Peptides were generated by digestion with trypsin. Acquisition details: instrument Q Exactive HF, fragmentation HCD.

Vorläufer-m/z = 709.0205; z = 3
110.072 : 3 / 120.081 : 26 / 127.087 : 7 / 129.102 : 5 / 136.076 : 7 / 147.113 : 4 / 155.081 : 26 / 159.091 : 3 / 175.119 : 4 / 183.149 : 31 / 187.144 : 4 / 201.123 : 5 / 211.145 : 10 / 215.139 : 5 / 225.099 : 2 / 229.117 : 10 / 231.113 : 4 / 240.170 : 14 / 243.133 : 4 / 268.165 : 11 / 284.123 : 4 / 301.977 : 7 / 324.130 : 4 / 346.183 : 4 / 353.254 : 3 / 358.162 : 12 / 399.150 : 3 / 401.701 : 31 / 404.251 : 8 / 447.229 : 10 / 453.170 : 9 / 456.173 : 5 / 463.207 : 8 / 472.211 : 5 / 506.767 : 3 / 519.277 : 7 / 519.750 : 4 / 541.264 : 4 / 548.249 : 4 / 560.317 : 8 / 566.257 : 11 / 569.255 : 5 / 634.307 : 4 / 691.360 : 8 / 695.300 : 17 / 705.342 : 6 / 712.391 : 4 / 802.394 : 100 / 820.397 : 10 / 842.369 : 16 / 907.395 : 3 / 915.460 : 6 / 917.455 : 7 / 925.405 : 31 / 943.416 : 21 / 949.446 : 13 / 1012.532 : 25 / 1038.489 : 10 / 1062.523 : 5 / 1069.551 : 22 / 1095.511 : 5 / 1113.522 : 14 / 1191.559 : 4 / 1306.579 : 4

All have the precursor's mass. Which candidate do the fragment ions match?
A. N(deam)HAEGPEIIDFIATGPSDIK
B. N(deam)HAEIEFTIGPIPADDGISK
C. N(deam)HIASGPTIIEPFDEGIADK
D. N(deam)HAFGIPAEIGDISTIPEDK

Option B. Matched b and y ions by option: 3 for A, 18 for B, 1 for C and 2 for D.

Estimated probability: 0.98
What each peak is:
y8 802.394
y8++ 401.701
b8-H2O 925.405
internal PI-CO 183.149
internal GP 155.081
imm(F) 120.081
y10 1012.532
y11 1069.551
b8 943.416
b6 695.300
b7 842.369
b10 1113.522
internal IGP 268.165
b5 566.257
b9-H2O 1038.489
internal PI 211.145
b4 453.170
y4 404.251
b8-H2O++ 463.207
internal GP-CO 127.087
y5 519.277
y7 705.342
b8++ 472.211
internal PADDGI 569.255
internal IS 201.123
y1-H2O 129.102
internal TI 215.139
b10-H2O 1095.511
internal PADDG 456.173
internal PAD 284.123
y6 634.307
y1 147.113
b9-H2O++ 519.750
internal EI 243.133
b5-H2O 548.249
internal TI-CO 187.144
b3 324.130
imm(H) 110.072
internal PADD 399.150
y10++ 506.767
a2 225.099